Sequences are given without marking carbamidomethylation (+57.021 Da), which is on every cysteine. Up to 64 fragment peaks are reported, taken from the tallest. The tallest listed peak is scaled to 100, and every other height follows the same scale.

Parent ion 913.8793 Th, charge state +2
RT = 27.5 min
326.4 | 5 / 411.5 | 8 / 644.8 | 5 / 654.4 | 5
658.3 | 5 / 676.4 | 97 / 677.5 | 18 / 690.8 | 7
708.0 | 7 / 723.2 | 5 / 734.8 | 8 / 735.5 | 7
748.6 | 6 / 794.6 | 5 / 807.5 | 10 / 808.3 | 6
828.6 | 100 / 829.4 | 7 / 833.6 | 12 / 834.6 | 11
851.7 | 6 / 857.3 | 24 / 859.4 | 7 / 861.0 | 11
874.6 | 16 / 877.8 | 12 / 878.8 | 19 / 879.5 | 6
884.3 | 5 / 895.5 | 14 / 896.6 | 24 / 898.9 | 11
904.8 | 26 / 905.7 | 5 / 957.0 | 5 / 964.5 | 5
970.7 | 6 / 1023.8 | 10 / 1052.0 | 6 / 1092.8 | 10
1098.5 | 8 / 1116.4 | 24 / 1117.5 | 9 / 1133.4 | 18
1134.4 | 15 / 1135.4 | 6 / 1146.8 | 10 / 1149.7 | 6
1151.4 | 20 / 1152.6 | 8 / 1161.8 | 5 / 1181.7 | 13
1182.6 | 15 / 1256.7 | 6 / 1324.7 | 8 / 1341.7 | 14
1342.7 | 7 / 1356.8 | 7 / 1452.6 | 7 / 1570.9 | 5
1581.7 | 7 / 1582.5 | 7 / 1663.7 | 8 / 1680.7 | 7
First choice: NGPGCCGTDTMPGFEVK
Assignment confidence: 99%
Mods: only the fixed ones; Molecular formula: C74H115N21O27S3; Error: +0.4 ppm; Intensity explained: 52%; Neutral mass: 1825.744 Da
Explained peaks:
326.4 | 5 <unassigned> / 411.5 | 8 <unassigned> / 644.8 | 5 <unassigned> / 654.4 | 5 <unassigned>
658.3 | 5 <unassigned> / 676.4 | 97 <y6> / 677.5 | 18 <y6 M+1> / 690.8 | 7 <unassigned>
708.0 | 7 <unassigned> / 723.2 | 5 <unassigned> / 734.8 | 8 <unassigned> / 735.5 | 7 <unassigned>
748.6 | 6 <unassigned> / 794.6 | 5 <unassigned> / 807.5 | 10 <y7> / 808.3 | 6 <y7 M+1>
828.6 | 100 <y15^2> / 829.4 | 7 <unassigned> / 833.6 | 12 <unassigned> / 834.6 | 11 <unassigned>
851.7 | 6 <unassigned> / 857.3 | 24 <y16^2> / 859.4 | 7 <unassigned> / 861.0 | 11 <unassigned>
874.6 | 16 <unassigned> / 877.8 | 12 <unassigned> / 878.8 | 19 <unassigned> / 879.5 | 6 <unassigned>
884.3 | 5 <unassigned> / 895.5 | 14 <unassigned> / 896.6 | 24 <unassigned> / 898.9 | 11 <unassigned>
904.8 | 26 <precursor-18^2> / 905.7 | 5 <unassigned> / 957.0 | 5 <unassigned> / 964.5 | 5 <unassigned>
970.7 | 6 <unassigned> / 1023.8 | 10 <y9> / 1052.0 | 6 <unassigned> / 1092.8 | 10 <unassigned>
1098.5 | 8 <unassigned> / 1116.4 | 24 <unassigned> / 1117.5 | 9 <unassigned> / 1133.4 | 18 <b11-18>
1134.4 | 15 <unassigned> / 1135.4 | 6 <unassigned> / 1146.8 | 10 <unassigned> / 1149.7 | 6 <unassigned>
1151.4 | 20 <b11> / 1152.6 | 8 <b11 M+1> / 1161.8 | 5 <unassigned> / 1181.7 | 13 <y11>
1182.6 | 15 <unassigned> / 1256.7 | 6 <unassigned> / 1324.7 | 8 <y12-17> / 1341.7 | 14 <y12>
1342.7 | 7 <y12 M+1> / 1356.8 | 7 <unassigned> / 1452.6 | 7 <b14> / 1570.9 | 5 <unassigned>
1581.7 | 7 <b15> / 1582.5 | 7 <b15 M+1> / 1663.7 | 8 <b16-17> / 1680.7 | 7 <b16>

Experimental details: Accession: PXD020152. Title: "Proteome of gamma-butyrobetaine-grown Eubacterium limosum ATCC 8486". The sample under study is from Eubacterium limosum. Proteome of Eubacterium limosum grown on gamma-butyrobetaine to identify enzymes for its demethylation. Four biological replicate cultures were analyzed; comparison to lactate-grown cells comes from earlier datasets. The sample: strain: ATCC 8486; genome: CP019962.1; material: cells; treatment: gamma-butyrobetaine as growth substrate; dose: 50 mM; medium: defined anaerobic low salt medium. Proteolytic enzyme: trypsin. What were the spectra measured on? Orbitrap Fusion. MS2 resolution: low (0.5 m/z tolerance).